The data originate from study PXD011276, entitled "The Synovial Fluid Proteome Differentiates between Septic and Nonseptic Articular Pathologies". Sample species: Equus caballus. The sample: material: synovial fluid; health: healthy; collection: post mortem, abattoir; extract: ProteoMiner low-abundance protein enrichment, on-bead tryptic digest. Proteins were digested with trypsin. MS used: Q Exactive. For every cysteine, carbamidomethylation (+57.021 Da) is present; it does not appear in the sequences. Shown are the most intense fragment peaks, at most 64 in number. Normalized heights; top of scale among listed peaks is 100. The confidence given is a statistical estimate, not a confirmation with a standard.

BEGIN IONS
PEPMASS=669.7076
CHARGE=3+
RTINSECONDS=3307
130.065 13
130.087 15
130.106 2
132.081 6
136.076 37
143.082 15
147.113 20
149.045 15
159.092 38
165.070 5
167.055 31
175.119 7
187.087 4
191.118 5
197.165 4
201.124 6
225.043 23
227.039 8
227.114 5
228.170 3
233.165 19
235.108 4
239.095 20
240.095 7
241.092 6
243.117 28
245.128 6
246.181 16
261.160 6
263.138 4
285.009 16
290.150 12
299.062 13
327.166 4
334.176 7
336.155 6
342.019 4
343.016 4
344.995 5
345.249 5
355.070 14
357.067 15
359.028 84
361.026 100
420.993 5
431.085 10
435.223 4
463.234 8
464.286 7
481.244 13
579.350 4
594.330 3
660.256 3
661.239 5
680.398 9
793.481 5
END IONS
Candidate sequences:
#1 AAFLSRPPSTWLTAYVVK	0.90
Modifications: none
Formula: C96H147N23O24
Monoisotopic mass: 2006.0989 Da
Bonds covered: 8 of 17
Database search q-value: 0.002
From protein: Complement C3 (C3, A0A9L0RG95)
Residues: 1140-1157
Protein's organism: Equus caballus
Cleavage: one end was not made by the enzyme
Matched peaks:
y1 147.113
y2 246.181
y3 345.249
y5 579.350
y6 680.398
y7 793.481
b2 143.082
b3 290.150
y1-NH3 130.087
y2-H2O 228.170
int(AYV) 334.176
int(TAY) 336.155
int(TAYV) 435.223
imm. Y 136.076
imm. W 159.092